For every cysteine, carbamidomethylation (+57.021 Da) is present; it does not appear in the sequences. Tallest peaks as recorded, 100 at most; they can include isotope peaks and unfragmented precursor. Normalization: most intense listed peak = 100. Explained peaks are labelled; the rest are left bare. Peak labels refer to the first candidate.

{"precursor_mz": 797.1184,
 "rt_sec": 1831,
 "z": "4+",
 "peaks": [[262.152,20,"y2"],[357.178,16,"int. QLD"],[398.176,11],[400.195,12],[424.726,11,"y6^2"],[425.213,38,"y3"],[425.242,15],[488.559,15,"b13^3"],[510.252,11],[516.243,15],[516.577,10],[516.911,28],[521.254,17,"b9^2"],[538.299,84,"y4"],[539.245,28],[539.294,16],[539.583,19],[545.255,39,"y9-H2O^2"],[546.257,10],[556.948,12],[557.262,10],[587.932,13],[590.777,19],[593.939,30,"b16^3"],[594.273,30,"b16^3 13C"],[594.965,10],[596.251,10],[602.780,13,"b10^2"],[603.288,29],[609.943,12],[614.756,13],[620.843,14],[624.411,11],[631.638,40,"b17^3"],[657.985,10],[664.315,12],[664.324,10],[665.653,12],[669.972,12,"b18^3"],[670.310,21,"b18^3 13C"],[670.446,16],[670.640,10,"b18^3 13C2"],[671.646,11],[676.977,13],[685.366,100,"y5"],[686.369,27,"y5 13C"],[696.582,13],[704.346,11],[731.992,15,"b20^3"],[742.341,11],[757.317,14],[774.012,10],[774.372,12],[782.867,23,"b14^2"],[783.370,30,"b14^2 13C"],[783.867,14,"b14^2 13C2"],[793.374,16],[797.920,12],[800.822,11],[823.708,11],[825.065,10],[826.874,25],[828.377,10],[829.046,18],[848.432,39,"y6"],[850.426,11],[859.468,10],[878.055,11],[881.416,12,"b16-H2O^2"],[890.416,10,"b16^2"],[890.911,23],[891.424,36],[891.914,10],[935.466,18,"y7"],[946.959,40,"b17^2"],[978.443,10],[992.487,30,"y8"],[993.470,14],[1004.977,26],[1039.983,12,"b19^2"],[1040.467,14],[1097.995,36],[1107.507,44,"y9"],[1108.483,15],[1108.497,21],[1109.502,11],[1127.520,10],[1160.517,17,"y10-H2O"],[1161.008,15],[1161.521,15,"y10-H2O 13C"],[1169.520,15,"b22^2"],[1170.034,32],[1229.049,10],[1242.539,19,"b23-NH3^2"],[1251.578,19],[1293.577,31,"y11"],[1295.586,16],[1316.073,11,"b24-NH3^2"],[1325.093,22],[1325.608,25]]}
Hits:
1. ARQPESEDKYGTTTSQLDADGSYFLYSR, probability 0.99
Calculated mass: 3184.4585 Da | Precursor error: -4.4 ppm | Share of listed intensity explained: 48% | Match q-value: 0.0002

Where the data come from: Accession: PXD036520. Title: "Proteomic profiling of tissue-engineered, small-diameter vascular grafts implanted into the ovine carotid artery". Sample: Ovis aries. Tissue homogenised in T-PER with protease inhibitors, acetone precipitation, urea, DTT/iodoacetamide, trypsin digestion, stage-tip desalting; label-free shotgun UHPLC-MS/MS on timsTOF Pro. Enzyme used for proteolysis: trypsin. Mass spectrometer used: timsTOF Pro.